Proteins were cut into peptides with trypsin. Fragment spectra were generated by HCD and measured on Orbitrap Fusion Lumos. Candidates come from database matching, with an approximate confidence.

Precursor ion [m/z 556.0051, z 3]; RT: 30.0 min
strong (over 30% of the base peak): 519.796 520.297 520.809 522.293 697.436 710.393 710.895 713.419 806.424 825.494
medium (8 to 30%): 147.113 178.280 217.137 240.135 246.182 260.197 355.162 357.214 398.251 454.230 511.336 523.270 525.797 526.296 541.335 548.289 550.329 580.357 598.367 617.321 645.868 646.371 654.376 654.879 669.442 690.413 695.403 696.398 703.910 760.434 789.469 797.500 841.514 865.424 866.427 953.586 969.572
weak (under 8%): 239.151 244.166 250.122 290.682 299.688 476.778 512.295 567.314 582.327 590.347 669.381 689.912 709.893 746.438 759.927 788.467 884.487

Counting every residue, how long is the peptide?
Residue count: 14.

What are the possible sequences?
* RLQLSVQKPEQVIK (prob. 99%)

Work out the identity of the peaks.
147.113: y1, 244.166: y4++, 260.197: y2, 290.682: b5-H2O++, 299.688: b5++, 355.162: int PEQ, 357.214: y6++, 398.251: b3, 454.230: int PEQV, 476.778: y8-NH3++, 511.336: b4, 550.329: prec-NH3+++, 567.314: int PEQVI, 580.357: b5-H2O, 590.347: b10++, 598.367: b5, 645.868: b11-NH3++, 646.371: b11-NH3++ isotope, 654.376: b11++, 654.879: b11++ isotope, 669.442: a6, 689.912: y12-H2O++, 690.413: y12-H2O++ isotope, 695.403: y6-H2O, 696.398: y6-NH3, 697.436: b6, 703.910: b12++, 713.419: y6, 797.500: a7, 825.494: b7, 841.514: y7, 953.586: b8, 969.572: y8

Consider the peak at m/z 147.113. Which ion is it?
You are looking at y1 at m/z 147.113, which corresponds to the last residue (K), charge 1+.

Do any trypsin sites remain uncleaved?
Total missed: 1 (after R1).